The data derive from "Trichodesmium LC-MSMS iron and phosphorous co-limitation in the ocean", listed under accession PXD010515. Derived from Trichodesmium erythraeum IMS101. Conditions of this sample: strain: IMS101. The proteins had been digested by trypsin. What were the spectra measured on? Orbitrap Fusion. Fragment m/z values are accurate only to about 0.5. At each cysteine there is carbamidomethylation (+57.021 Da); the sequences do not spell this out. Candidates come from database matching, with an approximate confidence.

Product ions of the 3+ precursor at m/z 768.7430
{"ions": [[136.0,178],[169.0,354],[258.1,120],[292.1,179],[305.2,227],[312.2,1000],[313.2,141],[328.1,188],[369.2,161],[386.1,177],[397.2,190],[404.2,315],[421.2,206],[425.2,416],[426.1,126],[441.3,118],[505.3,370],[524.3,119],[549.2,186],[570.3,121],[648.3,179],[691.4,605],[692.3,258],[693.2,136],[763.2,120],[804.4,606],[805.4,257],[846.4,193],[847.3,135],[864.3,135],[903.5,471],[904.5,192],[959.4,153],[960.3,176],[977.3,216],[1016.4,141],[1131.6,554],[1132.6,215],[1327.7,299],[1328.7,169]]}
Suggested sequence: YQEQVDTIPVDIVLWTVGTK
Probability: 99%
PTMs: none
Mass error: +1.0 ppm
Intensity explained: 67%
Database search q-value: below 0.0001
Species: Trichodesmium erythraeum
Neutral mass: 2303.207 Da
Explained peaks:
m/z 136.0: imm(Y)
m/z 292.1: b(2)
m/z 305.2: y(3)
m/z 386.1: y(4)-H2O
m/z 404.2: y(4)
m/z 421.2: b(3)
m/z 505.3: y(5)
m/z 549.2: b(4)
m/z 648.3: b(5)
m/z 691.4: y(6)
m/z 692.3: y(6) 13C
m/z 763.2: b(6)
m/z 804.4: y(7)
m/z 805.4: y(7) 13C
m/z 846.4: b(7)-H2O
m/z 864.3: b(7)
m/z 903.5: y(8)
m/z 904.5: y(8) 13C
m/z 959.4: b(8)-H2O
m/z 960.3: b(8)-NH3
m/z 977.3: b(8)
m/z 1016.4: y(9)
m/z 1131.6: y(10)
m/z 1132.6: y(10) 13C
m/z 1327.7: y(12)
m/z 1328.7: y(12) 13C